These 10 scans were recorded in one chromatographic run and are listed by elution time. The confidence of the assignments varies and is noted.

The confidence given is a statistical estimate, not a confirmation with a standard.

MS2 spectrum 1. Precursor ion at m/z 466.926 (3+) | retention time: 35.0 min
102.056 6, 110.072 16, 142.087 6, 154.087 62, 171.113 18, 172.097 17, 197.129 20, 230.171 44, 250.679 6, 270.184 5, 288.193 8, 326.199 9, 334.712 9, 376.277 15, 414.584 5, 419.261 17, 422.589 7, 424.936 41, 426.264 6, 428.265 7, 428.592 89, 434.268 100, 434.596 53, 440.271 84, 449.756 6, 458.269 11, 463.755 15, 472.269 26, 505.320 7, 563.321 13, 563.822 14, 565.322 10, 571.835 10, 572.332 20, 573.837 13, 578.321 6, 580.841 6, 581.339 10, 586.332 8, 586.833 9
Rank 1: [+229.1629]-RRGS[+79.9663]QEK[+229.1629]
Posterior probability: 0.80
Fragment annotation:
imm. E: 102.06
cleaved tag: 230.17
b4-H3PO4++: 334.71
y1+: 376.28
prec-H3PO4+++: 434.27
y6-H3PO4++: 458.27
y2+: 505.32

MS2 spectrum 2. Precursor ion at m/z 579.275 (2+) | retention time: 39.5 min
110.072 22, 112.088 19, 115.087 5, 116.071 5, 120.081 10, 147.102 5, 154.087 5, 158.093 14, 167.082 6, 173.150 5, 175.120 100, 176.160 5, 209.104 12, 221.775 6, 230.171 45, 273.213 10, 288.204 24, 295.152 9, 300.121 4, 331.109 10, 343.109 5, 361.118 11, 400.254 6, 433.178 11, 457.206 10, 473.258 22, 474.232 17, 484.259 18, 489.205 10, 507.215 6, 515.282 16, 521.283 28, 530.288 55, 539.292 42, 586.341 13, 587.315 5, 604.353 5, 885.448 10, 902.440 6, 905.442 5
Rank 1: unassigned

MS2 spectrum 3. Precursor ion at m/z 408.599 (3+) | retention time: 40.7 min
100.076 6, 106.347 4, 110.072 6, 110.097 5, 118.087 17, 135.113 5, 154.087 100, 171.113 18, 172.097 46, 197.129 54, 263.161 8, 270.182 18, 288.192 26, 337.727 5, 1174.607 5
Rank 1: [+229.1629]-LAFLSSK[+229.1629]
Posterior probability: 0.60
Fragment annotation: -

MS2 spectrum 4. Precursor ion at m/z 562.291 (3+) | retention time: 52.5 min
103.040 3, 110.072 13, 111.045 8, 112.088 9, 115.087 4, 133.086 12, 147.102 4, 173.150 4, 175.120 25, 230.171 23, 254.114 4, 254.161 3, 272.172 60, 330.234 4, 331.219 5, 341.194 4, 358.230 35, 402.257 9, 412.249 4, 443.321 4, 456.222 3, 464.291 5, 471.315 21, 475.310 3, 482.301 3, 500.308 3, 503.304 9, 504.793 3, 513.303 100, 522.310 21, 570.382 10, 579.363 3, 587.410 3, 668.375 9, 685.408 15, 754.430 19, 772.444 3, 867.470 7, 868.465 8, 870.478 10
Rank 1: unknown

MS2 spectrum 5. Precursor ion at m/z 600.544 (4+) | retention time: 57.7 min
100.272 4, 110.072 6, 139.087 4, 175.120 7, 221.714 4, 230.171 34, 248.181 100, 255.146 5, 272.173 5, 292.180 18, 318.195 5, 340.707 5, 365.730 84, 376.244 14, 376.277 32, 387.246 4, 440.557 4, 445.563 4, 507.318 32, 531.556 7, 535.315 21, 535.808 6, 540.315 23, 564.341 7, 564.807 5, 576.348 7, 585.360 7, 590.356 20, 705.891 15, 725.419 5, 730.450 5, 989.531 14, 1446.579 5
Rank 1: unassigned

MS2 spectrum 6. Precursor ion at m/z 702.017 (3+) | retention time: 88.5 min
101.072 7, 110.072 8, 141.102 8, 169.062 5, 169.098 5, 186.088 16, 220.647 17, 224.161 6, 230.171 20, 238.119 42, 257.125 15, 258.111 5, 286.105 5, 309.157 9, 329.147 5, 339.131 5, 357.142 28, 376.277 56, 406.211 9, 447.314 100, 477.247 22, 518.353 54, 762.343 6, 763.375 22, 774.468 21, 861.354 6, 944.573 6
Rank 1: no peptide assigned

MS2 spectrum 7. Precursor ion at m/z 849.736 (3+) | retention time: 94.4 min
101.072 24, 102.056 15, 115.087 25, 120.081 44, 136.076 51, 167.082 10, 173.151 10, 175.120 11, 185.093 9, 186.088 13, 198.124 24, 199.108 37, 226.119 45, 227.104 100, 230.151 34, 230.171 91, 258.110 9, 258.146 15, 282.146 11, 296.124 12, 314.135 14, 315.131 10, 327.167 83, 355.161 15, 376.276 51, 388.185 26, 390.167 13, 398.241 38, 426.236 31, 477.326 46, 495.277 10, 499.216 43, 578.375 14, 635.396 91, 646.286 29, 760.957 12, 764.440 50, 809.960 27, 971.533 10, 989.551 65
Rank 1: no confident match

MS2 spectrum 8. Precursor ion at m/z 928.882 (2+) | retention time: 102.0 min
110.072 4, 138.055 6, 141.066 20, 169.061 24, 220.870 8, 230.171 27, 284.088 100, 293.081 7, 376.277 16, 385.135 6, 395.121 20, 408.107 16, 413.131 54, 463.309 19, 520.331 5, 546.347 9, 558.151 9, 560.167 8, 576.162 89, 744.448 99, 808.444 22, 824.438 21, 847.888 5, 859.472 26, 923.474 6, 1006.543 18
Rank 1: none found

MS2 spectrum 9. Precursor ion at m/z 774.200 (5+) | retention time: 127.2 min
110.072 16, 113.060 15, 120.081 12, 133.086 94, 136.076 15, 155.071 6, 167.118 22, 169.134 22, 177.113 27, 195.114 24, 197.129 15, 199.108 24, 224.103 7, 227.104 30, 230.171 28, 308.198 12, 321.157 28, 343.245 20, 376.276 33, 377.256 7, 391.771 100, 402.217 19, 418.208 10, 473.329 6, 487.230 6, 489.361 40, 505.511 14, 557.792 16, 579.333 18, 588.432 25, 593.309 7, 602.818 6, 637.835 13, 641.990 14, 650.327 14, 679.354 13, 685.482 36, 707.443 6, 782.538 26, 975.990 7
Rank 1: no peptide assigned

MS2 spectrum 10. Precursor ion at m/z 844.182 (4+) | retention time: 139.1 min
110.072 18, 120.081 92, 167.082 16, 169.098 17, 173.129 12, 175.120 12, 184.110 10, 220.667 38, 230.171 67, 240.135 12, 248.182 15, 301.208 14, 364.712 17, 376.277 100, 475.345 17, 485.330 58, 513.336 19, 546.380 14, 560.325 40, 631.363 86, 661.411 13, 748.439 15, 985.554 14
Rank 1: unassigned

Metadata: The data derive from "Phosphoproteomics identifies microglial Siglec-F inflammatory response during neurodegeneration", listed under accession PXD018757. The origin of the sample is Mus musculus. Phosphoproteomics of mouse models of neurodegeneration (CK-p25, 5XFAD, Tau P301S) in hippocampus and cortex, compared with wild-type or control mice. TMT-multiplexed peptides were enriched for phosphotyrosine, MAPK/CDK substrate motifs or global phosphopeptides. Peptides were produced with trypsin as the protease. The peptide ions were fragmented by HCD.